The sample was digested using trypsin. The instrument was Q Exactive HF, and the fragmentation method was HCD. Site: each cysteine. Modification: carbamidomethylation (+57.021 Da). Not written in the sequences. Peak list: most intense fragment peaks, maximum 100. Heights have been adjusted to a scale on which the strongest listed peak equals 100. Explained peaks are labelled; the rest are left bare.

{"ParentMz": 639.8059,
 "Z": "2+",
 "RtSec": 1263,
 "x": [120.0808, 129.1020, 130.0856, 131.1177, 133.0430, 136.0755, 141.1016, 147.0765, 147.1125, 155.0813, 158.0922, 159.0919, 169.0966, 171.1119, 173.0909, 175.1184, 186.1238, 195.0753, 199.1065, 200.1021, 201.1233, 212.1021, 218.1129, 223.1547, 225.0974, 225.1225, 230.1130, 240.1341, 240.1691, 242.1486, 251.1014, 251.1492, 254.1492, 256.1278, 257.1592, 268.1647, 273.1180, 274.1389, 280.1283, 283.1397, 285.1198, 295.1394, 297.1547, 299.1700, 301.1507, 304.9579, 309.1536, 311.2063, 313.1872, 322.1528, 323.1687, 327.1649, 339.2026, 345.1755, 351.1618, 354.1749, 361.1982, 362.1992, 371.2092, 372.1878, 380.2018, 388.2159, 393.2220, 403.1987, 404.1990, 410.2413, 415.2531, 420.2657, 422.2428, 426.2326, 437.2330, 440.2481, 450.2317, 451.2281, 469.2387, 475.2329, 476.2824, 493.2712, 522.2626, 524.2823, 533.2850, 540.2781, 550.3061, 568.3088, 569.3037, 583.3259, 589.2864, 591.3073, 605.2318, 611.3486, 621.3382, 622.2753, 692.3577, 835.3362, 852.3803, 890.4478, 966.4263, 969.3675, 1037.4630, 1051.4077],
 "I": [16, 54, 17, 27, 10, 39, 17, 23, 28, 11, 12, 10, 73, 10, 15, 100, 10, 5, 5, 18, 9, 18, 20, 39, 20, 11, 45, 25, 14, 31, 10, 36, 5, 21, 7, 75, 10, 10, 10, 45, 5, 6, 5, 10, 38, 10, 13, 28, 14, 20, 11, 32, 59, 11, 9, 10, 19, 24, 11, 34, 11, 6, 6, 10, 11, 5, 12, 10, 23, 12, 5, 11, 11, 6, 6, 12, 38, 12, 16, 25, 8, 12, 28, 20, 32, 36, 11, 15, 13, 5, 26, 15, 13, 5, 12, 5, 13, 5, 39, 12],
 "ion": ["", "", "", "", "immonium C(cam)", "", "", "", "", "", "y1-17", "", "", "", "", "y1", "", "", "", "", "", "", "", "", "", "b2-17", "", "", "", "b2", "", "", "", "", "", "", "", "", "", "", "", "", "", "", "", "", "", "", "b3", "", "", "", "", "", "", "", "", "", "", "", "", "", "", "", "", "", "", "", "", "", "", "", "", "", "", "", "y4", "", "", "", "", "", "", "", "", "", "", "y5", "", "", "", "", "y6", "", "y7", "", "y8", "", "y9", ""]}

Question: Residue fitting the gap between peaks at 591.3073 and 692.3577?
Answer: With a residue mass of 101.0477, threonine (T) matches the gap of 101.0504.

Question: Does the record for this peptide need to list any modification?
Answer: Yes (deamidation on N7).

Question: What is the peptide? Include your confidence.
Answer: LQANCTN(+0.98)SITR
Match probability: 99%

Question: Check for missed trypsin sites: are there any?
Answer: None were missed.

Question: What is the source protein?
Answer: Transmembrane protein 120A (Tmem120a, Q8C1E7), residues 43 to 53.

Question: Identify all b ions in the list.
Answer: b2 and b3.